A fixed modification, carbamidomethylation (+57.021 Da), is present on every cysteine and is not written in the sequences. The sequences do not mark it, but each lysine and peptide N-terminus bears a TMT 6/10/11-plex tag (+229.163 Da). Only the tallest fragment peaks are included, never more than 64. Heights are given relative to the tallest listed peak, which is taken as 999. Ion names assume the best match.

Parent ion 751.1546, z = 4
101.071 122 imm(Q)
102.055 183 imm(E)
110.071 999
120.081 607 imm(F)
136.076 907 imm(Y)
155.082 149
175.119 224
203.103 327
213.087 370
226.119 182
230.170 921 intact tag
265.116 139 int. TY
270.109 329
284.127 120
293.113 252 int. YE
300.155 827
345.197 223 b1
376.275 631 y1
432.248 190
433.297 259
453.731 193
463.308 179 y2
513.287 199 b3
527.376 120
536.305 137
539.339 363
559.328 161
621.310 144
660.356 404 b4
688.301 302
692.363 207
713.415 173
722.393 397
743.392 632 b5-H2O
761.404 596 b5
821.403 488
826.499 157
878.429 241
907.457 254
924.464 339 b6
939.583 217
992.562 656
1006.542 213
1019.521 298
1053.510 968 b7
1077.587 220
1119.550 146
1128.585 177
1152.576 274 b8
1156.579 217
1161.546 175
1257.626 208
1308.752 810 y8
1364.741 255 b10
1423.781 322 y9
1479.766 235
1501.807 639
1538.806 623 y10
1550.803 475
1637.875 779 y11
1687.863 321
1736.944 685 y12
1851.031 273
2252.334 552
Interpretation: DPAFTYEVIVVDDGSKDQTSK, very strong
Modified residues: only the fixed ones
Chemical formula: C125[13C]12H216N27[15N]3O44
Theoretical neutral mass: 3000.5900 Da
Error: -0.2 ppm
Matched intensity: 47%
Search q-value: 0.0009
Protein match: Dolichyl-phosphate beta-glucosyltransferase (ALG5, Q9Y673)
Taxon: Homo sapiens
Measured neutral mass: 3000.589 Da
Residues the ladder does not order: P2-A3, G14-T19

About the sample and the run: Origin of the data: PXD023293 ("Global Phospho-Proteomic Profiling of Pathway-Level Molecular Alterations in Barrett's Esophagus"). Taxon: Homo sapiens. Conditions of this sample: material: esophageal biopsy; multiplexed: Barrett's esophagus, paired adjacent normal and non-Barrett's control biopsies. Proteins were cut into peptides with trypsin. Instrument | Q Exactive HF-X. Fragment m/z values are singly charged equivalents where a charge could be assigned, and as recorded otherwise.